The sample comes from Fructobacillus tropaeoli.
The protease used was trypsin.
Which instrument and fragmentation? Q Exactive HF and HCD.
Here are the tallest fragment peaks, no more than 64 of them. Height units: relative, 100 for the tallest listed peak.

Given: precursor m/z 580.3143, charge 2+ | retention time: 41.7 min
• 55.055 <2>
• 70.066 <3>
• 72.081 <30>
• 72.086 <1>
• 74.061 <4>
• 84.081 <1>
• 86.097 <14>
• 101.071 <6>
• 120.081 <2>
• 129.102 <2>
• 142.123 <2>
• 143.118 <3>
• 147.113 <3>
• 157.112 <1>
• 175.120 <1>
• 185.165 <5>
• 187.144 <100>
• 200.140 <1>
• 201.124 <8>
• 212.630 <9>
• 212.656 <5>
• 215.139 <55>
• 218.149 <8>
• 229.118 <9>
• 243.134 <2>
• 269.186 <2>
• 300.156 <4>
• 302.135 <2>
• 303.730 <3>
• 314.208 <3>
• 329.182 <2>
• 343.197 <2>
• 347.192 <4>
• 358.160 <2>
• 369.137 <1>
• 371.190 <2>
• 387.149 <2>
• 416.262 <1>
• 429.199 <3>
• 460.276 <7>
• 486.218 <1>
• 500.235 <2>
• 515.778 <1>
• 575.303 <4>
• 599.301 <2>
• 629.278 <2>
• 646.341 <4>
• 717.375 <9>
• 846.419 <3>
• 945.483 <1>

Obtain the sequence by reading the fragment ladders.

Precursor (2+) at m/z 580.3143: neutral mass 1158.614 Da.

y series, read from the C-terminus, beginning at water plus a proton (19.018):
y1 147.113: +128.095 = K
y2 218.149: +71.036 = A
y3 347.192: +129.043 = E
y4 460.276: +113.084 = L/I
y5 575.303: +115.027 = D
y6 646.341: +71.038 = A
y7 717.375: +71.034 = A
y8 846.419: +129.044 = E
y9 945.483: +99.064 = V
MH+ - last y ion: 214.14 = a mass that would fit L/I + T

The b ladder begins at 1.007 (a proton) and is read from the N-terminus:
b2 215.139: +214.132 = a mass that would fit L/I + T
b3 314.208: +99.069 = V

These steps get as far as <214.132>VEAADLEAK, leaving the gaps open. L stands for leucine or isoleucine, which have the same mass.

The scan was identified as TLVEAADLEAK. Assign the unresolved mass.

TL weighs 214.132, for the gap of 214.132.
Peptide mass: 1158.613 Da (calculated).

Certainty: very strong, 99%
Identified fragments: a2 = 187.14; b2 = 215.14; imm V = 72.08; imm L/I = 86.10; internal-VE = 229.12; y7 = 717.38; y2-NH3 = 201.12; y2 = 218.15; y4 = 460.28; y6 = 646.34; y3 = 347.19; a1 = 74.06; y5 = 575.30; internal-VEA = 300.16; b3 = 314.21; y8 = 846.42; y1 = 147.11; internal-ADLE = 429.20; y3-H2O = 329.18; internal-VEAA = 371.19; internal-LE = 243.13; internal-EAAD = 387.15; y1-H2O = 129.10; internal-DLE = 358.16; imm K-NH3 = 84.08; y9 = 945.48; y2-H2O = 200.14